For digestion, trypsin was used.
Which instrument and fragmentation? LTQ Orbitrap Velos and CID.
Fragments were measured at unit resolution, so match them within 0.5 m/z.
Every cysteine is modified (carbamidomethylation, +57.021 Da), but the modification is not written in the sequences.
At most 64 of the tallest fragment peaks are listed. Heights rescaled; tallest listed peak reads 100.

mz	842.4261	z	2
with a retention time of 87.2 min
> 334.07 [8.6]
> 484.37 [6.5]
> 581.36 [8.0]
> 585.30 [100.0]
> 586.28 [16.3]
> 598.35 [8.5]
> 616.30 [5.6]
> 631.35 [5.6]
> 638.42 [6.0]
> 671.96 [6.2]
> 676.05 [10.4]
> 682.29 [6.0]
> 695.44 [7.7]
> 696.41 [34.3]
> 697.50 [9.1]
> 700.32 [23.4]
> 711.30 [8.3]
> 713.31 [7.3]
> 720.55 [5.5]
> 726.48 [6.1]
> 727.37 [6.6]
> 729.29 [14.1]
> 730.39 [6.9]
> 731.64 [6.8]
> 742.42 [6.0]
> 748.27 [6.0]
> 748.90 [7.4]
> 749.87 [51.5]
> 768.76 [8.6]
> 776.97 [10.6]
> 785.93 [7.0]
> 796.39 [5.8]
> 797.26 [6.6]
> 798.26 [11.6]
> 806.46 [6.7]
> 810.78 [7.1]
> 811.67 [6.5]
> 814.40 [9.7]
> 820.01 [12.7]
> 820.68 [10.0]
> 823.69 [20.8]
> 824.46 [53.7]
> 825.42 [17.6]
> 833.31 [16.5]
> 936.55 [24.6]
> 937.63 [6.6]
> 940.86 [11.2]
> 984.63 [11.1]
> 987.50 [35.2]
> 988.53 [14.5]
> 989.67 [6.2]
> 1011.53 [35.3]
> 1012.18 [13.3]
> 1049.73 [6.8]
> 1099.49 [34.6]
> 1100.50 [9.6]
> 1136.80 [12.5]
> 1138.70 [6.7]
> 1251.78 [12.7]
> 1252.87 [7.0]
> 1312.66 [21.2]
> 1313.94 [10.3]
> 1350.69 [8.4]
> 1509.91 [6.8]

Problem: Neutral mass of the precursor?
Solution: It comes to 1682.838 Da, via (m/z − 1.00728) × 2.

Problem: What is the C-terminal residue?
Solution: Arginine (R).

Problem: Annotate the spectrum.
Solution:
m/z 585.30: y5
m/z 700.32: y6
m/z 936.55: y8
m/z 1049.73: y9
m/z 1136.80: y10
m/z 1251.78: y11
m/z 1350.69: y12
m/z 676.05: y12^2
m/z 334.07: b2
m/z 748.27: b6
m/z 984.63: b8
m/z 1099.49: b9
m/z 1509.91: b13
m/z 682.29: y6-18
m/z 720.55: a6
m/z 833.31: precursor-18^2
m/z 586.28: y5 iso1
m/z 937.63: y8 iso1
m/z 1100.50: b9 iso1
m/z 1252.87: y11 iso1

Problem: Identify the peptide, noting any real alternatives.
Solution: FWVDSLVHDPEALR 0.99

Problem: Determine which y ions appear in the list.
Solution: y5, y6, y8, y9, y10, y11 and y12.

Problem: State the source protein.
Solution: 2-amino-3-carboxymuconate-6-semialdehyde decarboxylase (MXAN_0918, Q1DDU4), residues 263 to 276.

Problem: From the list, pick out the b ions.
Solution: b2, b6, b8, b9 and b13.

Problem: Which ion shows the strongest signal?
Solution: The peak at m/z 585.30 is assigned to y5, which represents the last 5 residues (PEALR), charge 1+.